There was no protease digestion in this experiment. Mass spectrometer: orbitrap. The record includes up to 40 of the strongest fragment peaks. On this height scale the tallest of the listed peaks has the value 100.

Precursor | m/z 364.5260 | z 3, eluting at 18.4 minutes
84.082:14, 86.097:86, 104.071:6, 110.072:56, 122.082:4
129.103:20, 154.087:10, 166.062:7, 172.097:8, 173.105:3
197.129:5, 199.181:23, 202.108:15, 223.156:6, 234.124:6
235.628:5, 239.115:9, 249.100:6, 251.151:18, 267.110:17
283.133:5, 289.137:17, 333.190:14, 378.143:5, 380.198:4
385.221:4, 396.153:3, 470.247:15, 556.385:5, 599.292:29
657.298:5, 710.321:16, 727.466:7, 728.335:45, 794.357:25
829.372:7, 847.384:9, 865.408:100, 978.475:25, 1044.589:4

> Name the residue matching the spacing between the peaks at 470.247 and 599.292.
Gap: 129.045 | Match: glutamate (E) | Residue mass: 129.043

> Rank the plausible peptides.
LLHEEHSRA 99%

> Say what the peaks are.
{"86.097": "L/I immonium", "110.072": "H immonium", "199.181": "a2", "223.156": "LH-CO internal", "235.628": "y4++", "239.115": "HE-CO internal", "249.100": "HE-H2O internal", "251.151": "LH internal", "267.110": "HE internal", "289.137": "y7+++", "333.190": "y3", "378.143": "HEE-H2O internal", "380.198": "b6++", "396.153": "HEE internal", "470.247": "y4", "599.292": "y5", "710.321": "y6-H2O", "728.335": "y6", "847.384": "y7-H2O", "978.475": "y8"}